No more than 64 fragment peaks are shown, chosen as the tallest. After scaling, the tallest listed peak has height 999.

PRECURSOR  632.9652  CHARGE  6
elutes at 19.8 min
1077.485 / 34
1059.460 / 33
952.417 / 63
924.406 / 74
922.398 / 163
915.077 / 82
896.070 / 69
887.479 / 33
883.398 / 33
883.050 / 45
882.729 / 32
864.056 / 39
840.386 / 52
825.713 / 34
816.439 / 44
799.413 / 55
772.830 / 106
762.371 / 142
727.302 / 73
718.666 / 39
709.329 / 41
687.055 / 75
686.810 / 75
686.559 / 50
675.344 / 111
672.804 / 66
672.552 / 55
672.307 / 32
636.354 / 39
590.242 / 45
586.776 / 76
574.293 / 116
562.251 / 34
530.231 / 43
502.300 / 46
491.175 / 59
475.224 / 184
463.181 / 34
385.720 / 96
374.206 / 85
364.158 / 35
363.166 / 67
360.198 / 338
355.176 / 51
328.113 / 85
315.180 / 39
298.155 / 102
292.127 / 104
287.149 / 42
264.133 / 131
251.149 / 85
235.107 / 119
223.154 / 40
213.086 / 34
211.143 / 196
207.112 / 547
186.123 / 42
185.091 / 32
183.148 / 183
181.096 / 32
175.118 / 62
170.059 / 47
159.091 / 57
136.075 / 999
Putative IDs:
1. AYQWKPLYPDDYVHISSK(+57.02)PC(+57.02)DLHC(+57.02)STVDGQR | uncertain, 60%
2. AYQWKPLYPDDYVH(+57.02)ISSKPC(+57.02)DLHC(+57.02)STVDGQR | outside chance, 5%
The peaks do not settle the modification site.
Fragment matches, assuming the first: 136.075 [immonium Y] | 207.112 [a2] | 360.198 [y3] | 211.143 [int. PL] | 475.224 [y4] | 183.148 [int. PL-CO] | 922.398 [y8] | 762.371 [y7] | 264.133 [int. YQ-CO] | 235.107 [b2] | 574.293 [y5] | 675.344 [y6] | 772.830 [y13^2+] | 292.127 [int. YQ] | 328.113 [int. PDD] | 374.206 [int. PLY] | 251.149 [int. HI] | 915.077 [y23^3+] | 586.776 [y10^2+] | 727.302 [int. PDDYVH] | 363.166 [b3] | 952.417 [y16^2+] | 175.118 [y1] | 491.175 [int. YPDD] | 159.091 [immonium W] | 502.300 [int. KPLY] | 590.242 [int. PDDYV] | 530.231 [y9^2+] | 223.154 [int. HI-CO] | 718.666 [y18^3+] | 315.180 [int. WK] | 1077.485 [y18^2+] | 213.086 [int. PD] | 1059.460 [y9] | 887.479 [b7] | 185.091 [int. PD-CO] | 882.729 [y22^3+]

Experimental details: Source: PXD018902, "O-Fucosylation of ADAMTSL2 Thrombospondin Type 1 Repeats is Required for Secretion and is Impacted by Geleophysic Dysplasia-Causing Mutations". Taxon: Mus musculus. Conditions of this sample: strain: HEK293T (expression host); material: purified recombinant ADAMTSL2-Myc-6xHis protein. Digestion protease: trypsin. Recorded with HCD fragmentation (instrument: Q Exactive).